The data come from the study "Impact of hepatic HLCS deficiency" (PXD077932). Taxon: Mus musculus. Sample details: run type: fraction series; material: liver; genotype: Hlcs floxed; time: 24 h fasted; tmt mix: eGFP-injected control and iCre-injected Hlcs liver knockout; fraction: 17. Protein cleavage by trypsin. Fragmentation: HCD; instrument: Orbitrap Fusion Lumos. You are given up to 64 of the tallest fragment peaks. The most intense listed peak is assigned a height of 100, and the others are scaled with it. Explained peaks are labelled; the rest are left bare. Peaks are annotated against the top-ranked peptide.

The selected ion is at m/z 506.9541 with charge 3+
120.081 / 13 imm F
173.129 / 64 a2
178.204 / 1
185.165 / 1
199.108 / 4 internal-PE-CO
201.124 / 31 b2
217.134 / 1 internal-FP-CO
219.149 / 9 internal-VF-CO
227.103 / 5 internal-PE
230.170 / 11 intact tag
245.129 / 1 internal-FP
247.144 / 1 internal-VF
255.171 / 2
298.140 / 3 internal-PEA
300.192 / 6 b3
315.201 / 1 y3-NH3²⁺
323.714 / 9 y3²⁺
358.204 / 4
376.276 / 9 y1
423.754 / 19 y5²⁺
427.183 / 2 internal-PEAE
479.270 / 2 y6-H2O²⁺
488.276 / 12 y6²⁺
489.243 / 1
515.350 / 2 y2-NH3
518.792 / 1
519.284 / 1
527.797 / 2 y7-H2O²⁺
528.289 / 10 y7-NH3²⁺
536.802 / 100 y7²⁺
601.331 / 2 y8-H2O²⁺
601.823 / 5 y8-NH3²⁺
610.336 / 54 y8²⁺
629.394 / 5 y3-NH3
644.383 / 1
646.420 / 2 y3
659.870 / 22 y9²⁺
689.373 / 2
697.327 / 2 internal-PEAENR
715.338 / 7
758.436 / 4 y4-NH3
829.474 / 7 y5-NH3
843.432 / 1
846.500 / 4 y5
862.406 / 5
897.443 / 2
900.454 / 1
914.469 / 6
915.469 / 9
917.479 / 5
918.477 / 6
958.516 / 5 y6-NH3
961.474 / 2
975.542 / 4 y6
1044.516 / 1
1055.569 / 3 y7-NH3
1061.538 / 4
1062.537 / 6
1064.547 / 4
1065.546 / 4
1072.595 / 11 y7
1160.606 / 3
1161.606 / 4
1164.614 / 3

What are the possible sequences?
SLVFPEAENRK[TMT6plex] (99%)